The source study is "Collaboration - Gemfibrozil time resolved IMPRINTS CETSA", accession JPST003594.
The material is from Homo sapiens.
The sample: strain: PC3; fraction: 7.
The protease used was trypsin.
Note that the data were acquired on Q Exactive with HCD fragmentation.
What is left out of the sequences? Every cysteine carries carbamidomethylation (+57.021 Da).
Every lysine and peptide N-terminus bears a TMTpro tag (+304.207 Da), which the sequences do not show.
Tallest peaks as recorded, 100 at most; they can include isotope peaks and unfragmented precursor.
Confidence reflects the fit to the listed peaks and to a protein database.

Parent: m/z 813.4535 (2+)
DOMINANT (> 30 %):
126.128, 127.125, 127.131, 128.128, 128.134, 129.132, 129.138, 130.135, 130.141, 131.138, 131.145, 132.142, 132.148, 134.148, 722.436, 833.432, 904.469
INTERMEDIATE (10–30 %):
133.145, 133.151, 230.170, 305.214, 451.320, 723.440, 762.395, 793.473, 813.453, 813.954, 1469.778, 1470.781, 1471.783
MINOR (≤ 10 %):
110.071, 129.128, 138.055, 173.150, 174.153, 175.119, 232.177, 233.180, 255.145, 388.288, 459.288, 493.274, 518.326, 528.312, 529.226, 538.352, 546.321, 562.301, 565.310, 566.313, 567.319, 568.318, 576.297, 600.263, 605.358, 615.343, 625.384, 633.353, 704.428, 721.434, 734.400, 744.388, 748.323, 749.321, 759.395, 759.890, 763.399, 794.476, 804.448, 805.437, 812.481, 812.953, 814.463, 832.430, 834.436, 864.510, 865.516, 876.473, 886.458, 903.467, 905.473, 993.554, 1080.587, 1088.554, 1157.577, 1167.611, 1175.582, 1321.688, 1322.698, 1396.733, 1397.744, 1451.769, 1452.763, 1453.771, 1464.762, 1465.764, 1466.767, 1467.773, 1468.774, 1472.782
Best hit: PGSSEAAPSSK (very high)
Theoretical neutral mass: 1624.8917 Da; Explained intensity: 88%; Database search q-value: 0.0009; Precursor neutral mass: 1624.892 Da
Explained peaks: [(451.320, "y1"), (538.352, "y2"), (625.384, "y3"), (722.436, "y4"), (793.473, "y5"), (864.510, "y6"), (993.554, "y7"), (1080.587, "y8"), (1167.611, "y9"), (459.288, "b2"), (546.321, "b3"), (633.353, "b4"), (762.395, "b5"), (833.432, "b6"), (904.469, "b7"), (1088.554, "b9"), (1175.582, "b10"), (704.428, "y4-H2O"), (528.312, "b3-H2O"), (615.343, "b4-H2O"), (744.388, "b5-H2O"), (886.458, "b7-H2O"), (1157.577, "b10-H2O"), (518.326, "a3"), (605.358, "a4"), (734.400, "a5"), (805.437, "a6"), (876.473, "a7"), (804.448, "p-H2O++"), (813.453, "p++"), (305.214, "whole tag"), (126.128, "reporter"), (127.125, "reporter"), (127.131, "reporter"), (128.128, "reporter"), (128.134, "reporter"), (129.128, "reporter"), (129.132, "reporter"), (129.138, "reporter"), (130.135, "reporter"), (130.141, "reporter"), (131.138, "reporter"), (131.145, "reporter"), (132.142, "reporter"), (132.148, "reporter"), (133.145, "reporter"), (133.151, "reporter"), (134.148, "reporter"), (723.440, "y4 13C"), (763.399, "b5 13C"), (794.476, "y5 13C"), (813.954, "p++ 13C"), (814.463, "p++ 13C2"), (834.436, "b6 13C"), (865.516, "y6 13C"), (905.473, "b7 13C")]